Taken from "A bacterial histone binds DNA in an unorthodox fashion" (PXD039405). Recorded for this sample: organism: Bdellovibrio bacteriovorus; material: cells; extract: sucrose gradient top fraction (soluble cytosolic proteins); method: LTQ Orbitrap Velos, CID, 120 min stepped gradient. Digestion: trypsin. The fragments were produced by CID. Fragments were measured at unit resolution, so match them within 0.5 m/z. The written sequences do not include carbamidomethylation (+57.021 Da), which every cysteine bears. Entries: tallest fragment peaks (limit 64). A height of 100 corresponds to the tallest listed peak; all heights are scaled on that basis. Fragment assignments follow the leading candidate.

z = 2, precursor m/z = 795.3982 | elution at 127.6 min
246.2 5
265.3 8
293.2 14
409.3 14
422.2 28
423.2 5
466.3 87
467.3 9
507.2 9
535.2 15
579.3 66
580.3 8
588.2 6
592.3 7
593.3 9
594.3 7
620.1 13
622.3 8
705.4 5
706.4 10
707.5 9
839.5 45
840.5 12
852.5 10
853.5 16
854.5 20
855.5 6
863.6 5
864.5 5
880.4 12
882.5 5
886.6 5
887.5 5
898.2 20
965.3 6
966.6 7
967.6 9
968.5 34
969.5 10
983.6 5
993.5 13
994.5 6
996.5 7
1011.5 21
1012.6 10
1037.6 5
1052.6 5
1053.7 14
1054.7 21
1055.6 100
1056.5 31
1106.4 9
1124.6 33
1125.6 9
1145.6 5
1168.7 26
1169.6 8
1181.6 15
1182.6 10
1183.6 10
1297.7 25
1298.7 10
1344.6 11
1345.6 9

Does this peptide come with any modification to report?
None.

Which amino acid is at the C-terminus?
Arginine, symbol R.

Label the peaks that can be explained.
246.2,y2 +AR
409.3,y3 +Y
466.3,y4 +G
579.3,y5 +L
839.5,y7 +FI
968.5,y8 +E
1055.6,y9 +S
1168.7,y10 +I
1297.7,y11 +E
293.2,b2 +YE
422.2,b3 +E
535.2,b4 +I
622.3,b5 +S
1011.5,b8 +EFI
1124.6,b9 +L
1181.6,b10 +G
1344.6,b11 +Y
1037.6,y9-18
880.4,b7-18
993.5,b8-18
265.3,a2
507.2,a4
423.2,b3+i
467.3,y4+i
580.3,y5+i
840.5,y7+i
969.5,y8+i
994.5,b8-18+i
1012.6,b8+i
1056.5,y9+i
1125.6,b9+i
1169.6,y10+i
1182.6,b10+i
1298.7,y11+i
1345.6,b11+i

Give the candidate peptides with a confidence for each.
1. YEEISEFILGYAR (almost certain)

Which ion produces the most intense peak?
Peak m/z 1055.6 -> y9: the last 9 residues (SEFILGYAR), charge 1+.